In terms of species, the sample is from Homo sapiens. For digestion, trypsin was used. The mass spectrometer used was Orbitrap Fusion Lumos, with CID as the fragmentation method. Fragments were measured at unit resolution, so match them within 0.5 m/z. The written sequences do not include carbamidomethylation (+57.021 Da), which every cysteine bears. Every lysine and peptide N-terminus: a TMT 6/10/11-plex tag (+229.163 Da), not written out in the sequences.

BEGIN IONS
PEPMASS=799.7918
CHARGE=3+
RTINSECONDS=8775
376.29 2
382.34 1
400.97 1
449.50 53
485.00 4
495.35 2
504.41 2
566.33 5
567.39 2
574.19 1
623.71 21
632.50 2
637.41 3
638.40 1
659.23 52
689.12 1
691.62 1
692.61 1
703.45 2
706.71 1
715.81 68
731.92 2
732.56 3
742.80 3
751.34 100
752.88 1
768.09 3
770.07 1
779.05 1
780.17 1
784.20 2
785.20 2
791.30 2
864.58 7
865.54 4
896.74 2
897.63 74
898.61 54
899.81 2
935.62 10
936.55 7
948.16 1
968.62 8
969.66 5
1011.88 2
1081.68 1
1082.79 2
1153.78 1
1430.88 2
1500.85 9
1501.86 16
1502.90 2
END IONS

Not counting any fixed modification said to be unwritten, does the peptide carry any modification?
No, none.

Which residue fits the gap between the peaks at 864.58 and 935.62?
Gap: 71.04 | Match: alanine (A) | Residue mass: 71.04

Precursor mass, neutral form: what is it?
The expression (m/z − 1.00728) × 3 evaluates to 2396.354 Da.

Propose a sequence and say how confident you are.
SFETAVAPNVALAPPAQQK [confident, 99%]

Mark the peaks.
y(2)+	504.41
y(6)+	897.63
y(6)++	449.50
y(7)+	968.62
y(7)++	485.00
b(6)+	864.58
b(7)+	935.62
b(10)++	623.71
b(11)++	659.23
b(12)++	715.81
b(13)+	1500.85
b(13)++	751.34
b(6)+ 13C	865.54
y(6)+ 13C	898.61
b(7)+ 13C	936.55
y(7)+ 13C	969.66

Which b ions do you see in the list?
b6, b7, b10, b11, b12 and b13.